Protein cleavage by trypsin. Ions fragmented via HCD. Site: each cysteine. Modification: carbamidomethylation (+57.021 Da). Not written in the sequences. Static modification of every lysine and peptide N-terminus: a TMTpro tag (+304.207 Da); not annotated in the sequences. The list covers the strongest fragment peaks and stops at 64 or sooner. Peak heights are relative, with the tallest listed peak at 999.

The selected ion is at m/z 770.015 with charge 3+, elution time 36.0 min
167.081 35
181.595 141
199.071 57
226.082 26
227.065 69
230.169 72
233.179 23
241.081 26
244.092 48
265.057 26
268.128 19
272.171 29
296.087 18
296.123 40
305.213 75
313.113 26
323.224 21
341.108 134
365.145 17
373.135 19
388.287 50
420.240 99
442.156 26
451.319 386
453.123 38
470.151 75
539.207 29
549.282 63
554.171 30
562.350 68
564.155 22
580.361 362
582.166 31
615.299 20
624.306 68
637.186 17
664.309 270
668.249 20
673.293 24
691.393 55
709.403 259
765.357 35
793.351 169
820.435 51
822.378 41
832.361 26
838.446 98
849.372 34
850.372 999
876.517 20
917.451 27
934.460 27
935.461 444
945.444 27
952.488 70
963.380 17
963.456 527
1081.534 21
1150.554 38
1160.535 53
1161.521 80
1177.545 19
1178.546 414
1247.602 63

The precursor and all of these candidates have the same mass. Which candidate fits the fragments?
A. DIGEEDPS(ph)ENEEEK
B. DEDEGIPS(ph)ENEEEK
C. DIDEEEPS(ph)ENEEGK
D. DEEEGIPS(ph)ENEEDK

Choice B, DEDEGIPS(ph)ENEEEK. Tally of matched b and y ions: 9 for A, 13 for B, 2 for C and 3 for D.

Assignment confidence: 99%
Peak labels:
- 451.319: y1
- 580.361: y2
- 709.403: y3
- 838.446: y4
- 952.488: y5
- 1081.534: y6
- 673.293: y8 2+
- 420.240: b1
- 549.282: b2
- 664.309: b3
- 793.351: b4
- 850.372: b5
- 963.456: b6
- 562.350: y2-H2O
- 691.393: y3-H2O
- 820.435: y4-H2O
- 935.461: y5-NH3
- 1150.554: y7-H3PO4
- 1247.602: y8-H3PO4
- 624.306: y8-H3PO4 2+
- 832.361: b5-H2O
- 945.444: b6-H2O
- 765.357: a4
- 822.378: a5
- 226.082: int EN-H2O
- 244.092: int EN
- 265.057: int PS(ph)
- 373.135: int ENE
- 637.186: int PS(ph)ENE
- 305.213: intact tag